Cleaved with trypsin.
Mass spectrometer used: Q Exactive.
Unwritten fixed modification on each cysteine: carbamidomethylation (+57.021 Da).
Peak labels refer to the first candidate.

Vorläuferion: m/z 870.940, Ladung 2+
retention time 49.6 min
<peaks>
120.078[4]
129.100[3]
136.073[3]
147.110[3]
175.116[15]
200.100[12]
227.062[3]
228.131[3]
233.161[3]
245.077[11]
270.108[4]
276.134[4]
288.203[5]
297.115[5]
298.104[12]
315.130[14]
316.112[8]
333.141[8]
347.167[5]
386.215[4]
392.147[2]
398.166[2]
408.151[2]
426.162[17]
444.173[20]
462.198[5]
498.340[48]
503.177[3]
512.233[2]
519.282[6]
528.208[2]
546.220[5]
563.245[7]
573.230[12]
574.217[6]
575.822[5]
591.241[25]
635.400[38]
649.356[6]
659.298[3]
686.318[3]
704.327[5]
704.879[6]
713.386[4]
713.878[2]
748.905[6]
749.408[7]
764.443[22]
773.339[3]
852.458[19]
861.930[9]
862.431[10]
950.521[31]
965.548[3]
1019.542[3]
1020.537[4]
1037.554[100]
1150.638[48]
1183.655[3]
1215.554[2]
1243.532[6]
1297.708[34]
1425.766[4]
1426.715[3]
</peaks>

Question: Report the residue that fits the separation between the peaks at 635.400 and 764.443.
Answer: A residue mass of 129.043, that of glutamate (E), matches the observed gap of 129.043.

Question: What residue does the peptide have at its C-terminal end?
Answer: Arginine, symbol R.

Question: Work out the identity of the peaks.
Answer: 288.203 -> y2, 498.340 -> y4, 635.400 -> y5, 764.443 -> y6, 950.521 -> y7, 1037.554 -> y8, 519.282 -> y8²⁺, 1150.638 -> y9, 575.822 -> y9²⁺, 1297.708 -> y10, 649.356 -> y10²⁺, 1425.766 -> y11, 713.386 -> y11²⁺, 748.905 -> y12²⁺, 245.077 -> b2, 316.112 -> b3, 444.173 -> b4, 591.241 -> b5, 704.327 -> b6, 1243.532 -> b10, 1019.542 -> y8-H2O, 704.879 -> y11-NH3²⁺, 298.104 -> b3-H2O, 426.162 -> b4-H2O, 573.230 -> b5-H2O, 574.217 -> b5-NH3, 686.318 -> b6-H2O, 563.245 -> a5, 1215.554 -> a10, 861.930 -> parent-H2O²⁺, 862.431 -> parent-NH3²⁺, 200.100 -> internal AQ, 276.134 -> internal QF, 315.130 -> internal DAQ, 347.167 -> internal AQF, 462.198 -> internal DAQF, 713.878 -> y11²⁺ iso1, 749.408 -> y12²⁺ iso1

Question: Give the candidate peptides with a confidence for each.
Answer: EDAQFISWEHPIIR
P(correct): 99%